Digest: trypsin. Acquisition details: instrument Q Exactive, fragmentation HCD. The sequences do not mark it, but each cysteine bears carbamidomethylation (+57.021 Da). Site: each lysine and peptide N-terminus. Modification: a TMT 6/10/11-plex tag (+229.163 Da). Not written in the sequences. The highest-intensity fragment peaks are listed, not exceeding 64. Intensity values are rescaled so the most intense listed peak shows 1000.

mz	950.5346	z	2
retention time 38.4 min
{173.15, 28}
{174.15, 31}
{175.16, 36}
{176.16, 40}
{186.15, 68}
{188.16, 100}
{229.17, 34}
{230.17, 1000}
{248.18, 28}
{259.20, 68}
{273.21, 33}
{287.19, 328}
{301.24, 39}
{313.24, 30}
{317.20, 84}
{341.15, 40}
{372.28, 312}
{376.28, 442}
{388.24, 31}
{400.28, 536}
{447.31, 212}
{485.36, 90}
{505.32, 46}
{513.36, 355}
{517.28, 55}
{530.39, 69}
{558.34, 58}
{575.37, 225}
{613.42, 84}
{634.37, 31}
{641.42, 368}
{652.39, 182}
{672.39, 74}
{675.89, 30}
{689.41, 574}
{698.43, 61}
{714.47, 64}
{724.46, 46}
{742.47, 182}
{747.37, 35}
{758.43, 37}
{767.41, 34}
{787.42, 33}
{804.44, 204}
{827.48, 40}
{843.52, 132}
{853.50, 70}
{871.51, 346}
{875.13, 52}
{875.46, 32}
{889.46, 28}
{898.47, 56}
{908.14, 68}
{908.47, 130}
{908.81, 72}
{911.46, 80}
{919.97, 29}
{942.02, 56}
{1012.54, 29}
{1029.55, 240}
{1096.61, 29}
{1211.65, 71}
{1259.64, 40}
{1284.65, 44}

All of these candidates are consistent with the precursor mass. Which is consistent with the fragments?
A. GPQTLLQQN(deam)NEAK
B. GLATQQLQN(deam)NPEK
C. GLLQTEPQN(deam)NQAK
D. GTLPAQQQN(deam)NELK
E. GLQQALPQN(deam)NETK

Pick C, GLLQTEPQN(deam)NQAK. Matches (b and y ions) = 3 for A, 4 for B, 15 for C, 3 for D and 3 for E.

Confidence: firm, 99%
Assigned peaks:
intact tag	230.17
a1	259.20
b1	287.19
PQN(deam) internal	341.15
a2	372.28
y1	376.28
b2	400.28
y2	447.31
a3	485.36
b3	513.36
y3-NH3	558.34
y3	575.37
a4	613.42
b4	641.42
y4-NH3	672.39
y4	689.41
a5	714.47
b5-H2O	724.46
b5	742.47
y5-NH3	787.42
y5	804.44
a6	843.52
b6-H2O	853.50
b6	871.51
p-NH3++	942.02
y7	1029.55
b8	1096.61
b9	1211.65
y9	1259.64